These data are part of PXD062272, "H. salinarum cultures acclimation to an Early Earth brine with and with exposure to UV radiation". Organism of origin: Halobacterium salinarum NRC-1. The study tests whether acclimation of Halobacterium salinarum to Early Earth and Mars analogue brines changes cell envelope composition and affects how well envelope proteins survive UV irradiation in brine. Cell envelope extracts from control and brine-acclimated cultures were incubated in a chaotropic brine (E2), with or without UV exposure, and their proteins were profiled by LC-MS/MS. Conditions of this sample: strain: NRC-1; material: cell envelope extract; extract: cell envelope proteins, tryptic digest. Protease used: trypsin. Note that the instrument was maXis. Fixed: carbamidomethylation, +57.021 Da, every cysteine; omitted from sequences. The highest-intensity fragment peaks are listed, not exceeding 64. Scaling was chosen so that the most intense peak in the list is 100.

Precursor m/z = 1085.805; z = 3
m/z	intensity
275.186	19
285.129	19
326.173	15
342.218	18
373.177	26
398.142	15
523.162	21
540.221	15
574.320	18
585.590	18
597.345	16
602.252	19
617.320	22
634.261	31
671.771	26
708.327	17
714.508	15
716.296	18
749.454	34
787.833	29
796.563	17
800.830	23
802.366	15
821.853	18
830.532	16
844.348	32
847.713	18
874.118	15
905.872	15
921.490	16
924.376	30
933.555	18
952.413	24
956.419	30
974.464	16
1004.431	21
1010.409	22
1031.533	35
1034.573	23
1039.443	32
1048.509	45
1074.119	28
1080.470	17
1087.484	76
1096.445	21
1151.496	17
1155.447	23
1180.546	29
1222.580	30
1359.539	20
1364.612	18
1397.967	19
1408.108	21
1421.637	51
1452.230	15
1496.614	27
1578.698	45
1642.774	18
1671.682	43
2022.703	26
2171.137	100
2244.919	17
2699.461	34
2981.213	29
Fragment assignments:
m/z 574.32: y5
m/z 1048.51: y9
m/z 1421.64: y12
m/z 1578.70: y28++
m/z 1359.54: b12
m/z 844.35: b16++
Putative peptide: VDVDTDHEAM(ox)ETVGTAFNQMMDDLQATVR
Confidence in the match: 0.60
Close rivals: another sequence or form (prob. 0.40)
Neutral mass: 3254.393 Da